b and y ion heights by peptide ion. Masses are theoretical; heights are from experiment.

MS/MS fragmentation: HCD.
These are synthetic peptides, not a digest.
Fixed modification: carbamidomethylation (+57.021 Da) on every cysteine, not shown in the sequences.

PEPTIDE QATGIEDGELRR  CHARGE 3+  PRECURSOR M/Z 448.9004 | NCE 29
- 175.119=0.16 y1
- 200.103=0.05 b2
- 222.656=0.11 y3^2
- 315.688=0.78 y5^2
- 373.201=0.26 y6^2
- 437.723=0.95 y7^2
- 444.304=0.02 y3
- 494.265=0.43 y8^2
- 522.775=1.00 y9^2
- 573.299=0.90 y10^2
- 585.791=0.04 b11^2
- 608.818=0.27 y11^2
- 630.368=0.05 y5
- 874.438=0.01 y7

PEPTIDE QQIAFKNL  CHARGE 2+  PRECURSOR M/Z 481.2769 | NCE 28
- 132.102=0.16 y1
- 246.145=0.45 y2
- 257.124=0.35 b2
- 370.208=0.08 b3
- 374.240=0.79 y3
- 415.730=0.27 b7^2
- 521.308=0.73 y4
- 588.314=0.11 b5
- 592.345=1.00 y5
- 705.429=0.58 y6
- 716.409=0.08 b6

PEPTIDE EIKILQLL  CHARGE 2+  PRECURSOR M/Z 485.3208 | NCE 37
- 132.102=1.00 y1
- 243.134=0.07 b2
- 245.186=0.40 y2
- 371.229=0.12 b3
- 484.313=0.40 b4
- 597.397=0.21 b5
- 725.456=0.14 b6
- 727.508=0.07 y6
- 838.540=0.02 b7